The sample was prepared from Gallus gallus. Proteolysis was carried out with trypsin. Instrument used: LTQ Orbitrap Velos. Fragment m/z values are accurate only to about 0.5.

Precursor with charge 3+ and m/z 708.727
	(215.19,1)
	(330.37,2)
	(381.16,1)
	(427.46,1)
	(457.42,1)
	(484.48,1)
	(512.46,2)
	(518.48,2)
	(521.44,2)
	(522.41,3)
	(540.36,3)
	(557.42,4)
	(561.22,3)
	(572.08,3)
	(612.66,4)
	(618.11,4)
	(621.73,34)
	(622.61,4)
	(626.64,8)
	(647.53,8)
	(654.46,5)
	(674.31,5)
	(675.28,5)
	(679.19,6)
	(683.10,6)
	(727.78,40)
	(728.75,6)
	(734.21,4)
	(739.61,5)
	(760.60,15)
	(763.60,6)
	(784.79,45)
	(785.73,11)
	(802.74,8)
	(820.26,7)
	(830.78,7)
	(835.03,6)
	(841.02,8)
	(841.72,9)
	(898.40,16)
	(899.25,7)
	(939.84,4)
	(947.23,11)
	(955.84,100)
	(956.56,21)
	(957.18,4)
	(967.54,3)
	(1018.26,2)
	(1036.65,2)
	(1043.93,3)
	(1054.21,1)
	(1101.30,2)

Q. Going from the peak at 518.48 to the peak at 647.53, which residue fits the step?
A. The gap equals 129.05 and corresponds to glutamate (E), which has a residue mass of 129.04.

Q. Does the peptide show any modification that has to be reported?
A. No, there is none to report.

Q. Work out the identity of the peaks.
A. 518.48 (y4), 647.53 (y5 +E), 760.60 (y6 +L), 572.08 (y9++ +RLI), 621.73 (y10++ +V), 679.19 (y11++ +D), 727.78 (y12++ +P), 784.79 (y13++ +N), 841.02 (y14++ +L), 898.40 (y15++ +N), 955.84 (y16++ +D), 215.19 (b2 +TL), 557.42 (b5 +DNL), 626.64 (b11++), 683.10 (b12++ +I), 739.61 (b13++ +L), 540.36 (b5-NH3)

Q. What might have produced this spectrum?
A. TLDNLNPDVRLILEEITR
Estimated confidence: secure, 99%

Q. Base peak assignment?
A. m/z 955.84 represents y16++, namely the last 16 residues (DNLNPDVRLILEEITR), charge 2+.

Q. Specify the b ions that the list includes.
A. b2, b5, b11, b12 and b13.

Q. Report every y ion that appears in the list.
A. y4, y5, y6, y9, y10, y11, y12, y13, y14, y15 and y16.